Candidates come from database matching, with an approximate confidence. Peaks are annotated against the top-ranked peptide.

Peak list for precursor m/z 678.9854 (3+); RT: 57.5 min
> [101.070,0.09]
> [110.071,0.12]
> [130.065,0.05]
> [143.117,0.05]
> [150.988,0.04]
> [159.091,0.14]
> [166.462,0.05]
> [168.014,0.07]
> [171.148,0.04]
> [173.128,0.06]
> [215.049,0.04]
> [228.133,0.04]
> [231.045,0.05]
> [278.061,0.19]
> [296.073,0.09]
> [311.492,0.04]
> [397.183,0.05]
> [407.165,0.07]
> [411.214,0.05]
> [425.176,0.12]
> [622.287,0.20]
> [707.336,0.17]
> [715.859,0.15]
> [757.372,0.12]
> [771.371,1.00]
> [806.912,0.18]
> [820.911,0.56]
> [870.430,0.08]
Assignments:
168.01 y1 +C(mmts)
296.07 y2 +Q
757.37 y13^2+
425.18 b4
622.29 b11^2+
707.34 b13^2+ +LG
771.37 b14^2+ +Q
820.91 b15^2+ +V
870.43 b16^2+ +V
278.06 y2-18
407.17 b4-18
397.18 a4
228.13 int. NI
101.07 imm(Q)
110.07 imm(H)
Interpretation: AESHPEVNIEHLGQVVQC(mmts)
Estimated confidence: highly likely
Monoisotopic mass: 2033.9299 Da | Bond coverage: 8 of 17 | Organism: Homo sapiens | Measured neutral mass: 2033.934 Da | Specificity: one end was not made by the enzyme

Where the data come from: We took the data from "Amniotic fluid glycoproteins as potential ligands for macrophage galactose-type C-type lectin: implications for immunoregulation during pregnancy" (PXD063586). In terms of species, the sample is from Homo sapiens. Protein digestion was performed with trypsin. Run on Orbitrap Exploris 480.